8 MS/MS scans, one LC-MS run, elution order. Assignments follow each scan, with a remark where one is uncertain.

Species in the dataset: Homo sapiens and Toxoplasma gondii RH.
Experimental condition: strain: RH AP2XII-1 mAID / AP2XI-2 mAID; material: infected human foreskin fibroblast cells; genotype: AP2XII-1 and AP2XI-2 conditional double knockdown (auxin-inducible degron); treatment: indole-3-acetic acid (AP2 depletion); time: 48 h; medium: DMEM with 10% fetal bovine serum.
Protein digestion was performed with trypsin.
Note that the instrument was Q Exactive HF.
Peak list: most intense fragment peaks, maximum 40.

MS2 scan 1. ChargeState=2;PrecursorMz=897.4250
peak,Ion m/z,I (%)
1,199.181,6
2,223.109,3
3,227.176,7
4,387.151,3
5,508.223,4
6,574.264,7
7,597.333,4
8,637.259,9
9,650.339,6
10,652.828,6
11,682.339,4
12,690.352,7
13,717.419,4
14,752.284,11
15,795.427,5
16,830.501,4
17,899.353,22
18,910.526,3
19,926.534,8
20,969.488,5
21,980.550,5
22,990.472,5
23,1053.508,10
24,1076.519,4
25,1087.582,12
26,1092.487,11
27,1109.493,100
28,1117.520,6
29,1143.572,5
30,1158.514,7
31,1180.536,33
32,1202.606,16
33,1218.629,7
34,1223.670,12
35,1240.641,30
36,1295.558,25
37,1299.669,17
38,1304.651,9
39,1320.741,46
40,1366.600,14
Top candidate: LLAEADAPLFDEC(+57.02)SNK with an M+1 precursor [99%]
Molecular formula: C77H121N19O28S; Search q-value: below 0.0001; Order taken from the database: A3-E4, P8-L9, C13-K16
Marked peaks: 199.181 (a2), 227.176 (b2), 387.151 (internal AEAD), 508.223 (y4), 637.259 (y5), 752.284 (y6), 899.353 (y7), 1092.487 (y9-NH3), 1109.493 (y9), 1180.536 (y10), 1295.558 (y11), 1366.600 (y12)

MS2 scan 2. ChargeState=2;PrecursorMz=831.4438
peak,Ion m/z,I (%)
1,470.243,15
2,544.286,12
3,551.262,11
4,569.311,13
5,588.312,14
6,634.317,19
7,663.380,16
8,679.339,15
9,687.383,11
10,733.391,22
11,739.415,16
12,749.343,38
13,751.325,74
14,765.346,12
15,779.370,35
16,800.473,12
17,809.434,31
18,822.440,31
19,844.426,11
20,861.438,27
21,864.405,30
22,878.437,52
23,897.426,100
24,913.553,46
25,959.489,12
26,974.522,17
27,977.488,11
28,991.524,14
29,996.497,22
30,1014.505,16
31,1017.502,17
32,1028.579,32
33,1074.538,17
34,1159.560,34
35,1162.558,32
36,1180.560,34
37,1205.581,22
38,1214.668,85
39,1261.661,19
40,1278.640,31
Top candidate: VQIVGDDLLVTNPTR with a sodium ion in place of a proton (+21.982 Da) (unlocalised) [40%] / none of these [60%]
Marked peaks: 470.243 (y4-NH3), 588.312 (y5), 634.317 (b6), 687.383 (y6), 749.343 (b7), 800.473 (y7), 822.440 (precursor-H2O++), 844.426 (b8-H2O), 913.553 (y8), 1028.579 (y9), 1205.581 (y11-NH3)

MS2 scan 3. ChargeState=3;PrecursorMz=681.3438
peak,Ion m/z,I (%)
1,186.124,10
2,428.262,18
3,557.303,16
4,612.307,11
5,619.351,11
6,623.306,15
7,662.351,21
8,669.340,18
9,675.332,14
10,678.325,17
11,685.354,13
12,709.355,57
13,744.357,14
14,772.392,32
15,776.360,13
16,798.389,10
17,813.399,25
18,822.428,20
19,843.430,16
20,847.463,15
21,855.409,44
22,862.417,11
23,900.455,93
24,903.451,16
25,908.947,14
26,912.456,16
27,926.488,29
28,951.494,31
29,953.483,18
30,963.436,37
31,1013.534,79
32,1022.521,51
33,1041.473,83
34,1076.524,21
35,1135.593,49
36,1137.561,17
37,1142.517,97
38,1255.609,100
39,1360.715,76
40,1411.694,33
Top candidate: NVLATMGVLTGEGEGHQTAR with an M+1 precursor [85%] / none of these [15%]
Molecular formula: C84H141N27O30S; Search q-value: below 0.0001; Organism: Toxoplasma gondii; Order taken from the database: N1-M6, G7-V8, G11-E12, G15-R20
Marked peaks: 186.124 (a2), 612.307 (b6-H2O), 669.340 (y6), 675.332 (precursor-NH3+++), 798.389 (y7), 813.399 (y16-H2O++), 855.409 (y8), 1041.473 (y10), 1142.517 (y11), 1255.609 (y12), 1411.694 (y14)

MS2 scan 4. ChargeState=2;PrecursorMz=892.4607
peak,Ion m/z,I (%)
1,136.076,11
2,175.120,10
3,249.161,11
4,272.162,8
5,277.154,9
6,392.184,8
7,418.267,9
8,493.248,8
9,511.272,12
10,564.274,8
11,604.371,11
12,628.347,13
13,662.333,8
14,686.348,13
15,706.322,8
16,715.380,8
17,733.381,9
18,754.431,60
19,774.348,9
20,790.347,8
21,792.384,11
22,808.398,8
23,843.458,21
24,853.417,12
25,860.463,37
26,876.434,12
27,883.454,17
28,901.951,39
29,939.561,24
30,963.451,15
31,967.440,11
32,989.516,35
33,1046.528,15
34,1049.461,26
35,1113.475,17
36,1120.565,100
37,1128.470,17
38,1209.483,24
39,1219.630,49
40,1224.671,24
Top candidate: SAIYEVMEQQSVSIAK with an M+1 precursor [80%] / none of these [20%]
Marked peaks: 136.076 (immonium Y), 272.162 (b3), 392.184 (internal YEV), 418.267 (y4), 564.274 (b5), 604.371 (y6), 843.458 (y8-NH3), 883.454 (precursor-NH3++), 989.516 (y9), 1120.565 (y10), 1219.630 (y11)

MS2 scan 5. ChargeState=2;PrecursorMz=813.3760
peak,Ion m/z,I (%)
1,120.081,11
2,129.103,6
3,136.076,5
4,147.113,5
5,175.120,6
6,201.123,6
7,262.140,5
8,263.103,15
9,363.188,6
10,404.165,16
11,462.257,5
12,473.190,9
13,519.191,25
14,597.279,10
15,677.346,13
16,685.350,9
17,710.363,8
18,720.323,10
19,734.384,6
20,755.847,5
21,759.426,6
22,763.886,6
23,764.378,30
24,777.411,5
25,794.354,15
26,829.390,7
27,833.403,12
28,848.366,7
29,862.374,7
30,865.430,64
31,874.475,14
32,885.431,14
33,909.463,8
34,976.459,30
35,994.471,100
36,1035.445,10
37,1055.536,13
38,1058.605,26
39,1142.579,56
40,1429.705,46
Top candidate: C(+39.99)LFDIETSSQSDLK [70%] / none of these [30%]
Marked peaks: 120.081 (immonium F), 129.103 (y1-H2O), 147.113 (y1), 263.103 (internal FD), 404.165 (b3), 462.257 (y4), 519.191 (b4), 677.346 (y6), 764.378 (y7), 862.374 (b7), 865.430 (y8), 976.459 (y9-H2O), 994.471 (y9)

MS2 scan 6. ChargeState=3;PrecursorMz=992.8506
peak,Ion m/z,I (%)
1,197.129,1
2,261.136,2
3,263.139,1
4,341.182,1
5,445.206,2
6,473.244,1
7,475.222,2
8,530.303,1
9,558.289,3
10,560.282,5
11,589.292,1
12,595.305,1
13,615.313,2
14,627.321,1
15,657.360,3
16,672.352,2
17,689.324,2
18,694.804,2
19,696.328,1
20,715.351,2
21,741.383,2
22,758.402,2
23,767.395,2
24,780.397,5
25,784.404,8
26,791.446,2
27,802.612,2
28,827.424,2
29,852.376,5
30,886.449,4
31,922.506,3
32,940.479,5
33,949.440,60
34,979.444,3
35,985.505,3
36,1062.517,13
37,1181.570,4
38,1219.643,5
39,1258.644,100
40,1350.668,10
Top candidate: SLSALTNASLLQGSSSSLPVLPYESPNSR with an M+1 precursor [85%] / none of these [15%]
Molecular formula: C128H211N35O46; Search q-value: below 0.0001; Organism: Toxoplasma gondii; Order taken from the database: S1-A8, S9-L18, P19-V20, P26-R29
Marked peaks: 197.129 (internal PV), 341.182 (b4-H2O), 473.244 (y4), 475.222 (y8++), 560.282 (y5), 689.324 (y6), 741.383 (b8-NH3), 758.402 (b8), 827.424 (b9-H2O), 852.376 (y7), 949.440 (y8), 1062.517 (y9), 1258.644 (y11)

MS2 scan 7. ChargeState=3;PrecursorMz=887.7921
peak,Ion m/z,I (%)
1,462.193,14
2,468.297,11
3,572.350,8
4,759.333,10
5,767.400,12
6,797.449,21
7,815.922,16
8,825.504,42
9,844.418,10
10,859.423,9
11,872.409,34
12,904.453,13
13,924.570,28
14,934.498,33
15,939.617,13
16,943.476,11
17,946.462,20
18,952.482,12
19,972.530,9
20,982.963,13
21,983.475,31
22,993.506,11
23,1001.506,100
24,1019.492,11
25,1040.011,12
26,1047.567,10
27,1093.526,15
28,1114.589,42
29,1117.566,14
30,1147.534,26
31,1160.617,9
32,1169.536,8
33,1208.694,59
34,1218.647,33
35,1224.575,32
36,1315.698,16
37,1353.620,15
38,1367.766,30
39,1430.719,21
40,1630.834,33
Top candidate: QLIEVLSSC(+57.02)PDEELLHHLQPFR with an M+1 precursor [90%]
Molecular formula: C118H186N32O36S; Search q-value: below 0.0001; Order taken from the database: Q1-L6, S7-C9, D11-L14, H17-R22
Marked peaks: 767.400 (y12++), 797.449 (y6), 815.922 (y13++), 934.498 (y7), 982.963 (y16++), 1047.567 (y8), 1224.575 (b11-H2O), 1353.620 (b12-H2O), 1630.834 (y13)

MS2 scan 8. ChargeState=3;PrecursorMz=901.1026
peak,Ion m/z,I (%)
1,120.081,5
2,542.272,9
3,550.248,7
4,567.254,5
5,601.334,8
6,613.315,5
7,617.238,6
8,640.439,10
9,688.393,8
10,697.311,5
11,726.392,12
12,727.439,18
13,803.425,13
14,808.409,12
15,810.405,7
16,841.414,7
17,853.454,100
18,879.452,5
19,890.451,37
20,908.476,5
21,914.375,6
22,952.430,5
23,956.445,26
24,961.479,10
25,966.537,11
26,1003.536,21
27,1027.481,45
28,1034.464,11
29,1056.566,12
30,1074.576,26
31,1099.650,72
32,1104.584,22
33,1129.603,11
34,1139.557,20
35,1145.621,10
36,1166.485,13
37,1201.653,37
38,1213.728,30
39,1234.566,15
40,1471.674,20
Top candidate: AHELDTSC(+57.02)LFSEYAALSDVATLER with an M+3 precursor [90%]
Molecular formula: C116H180N30O42S; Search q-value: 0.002; Order taken from the database: A1-C8, L9-Y13, V19-R24
Marked peaks: 120.081 (immonium F), 688.393 (y6), 803.425 (y7), 890.451 (y8), 914.375 (b8), 1003.536 (y9), 1056.566 (y10-H2O), 1074.576 (y10), 1145.621 (y11)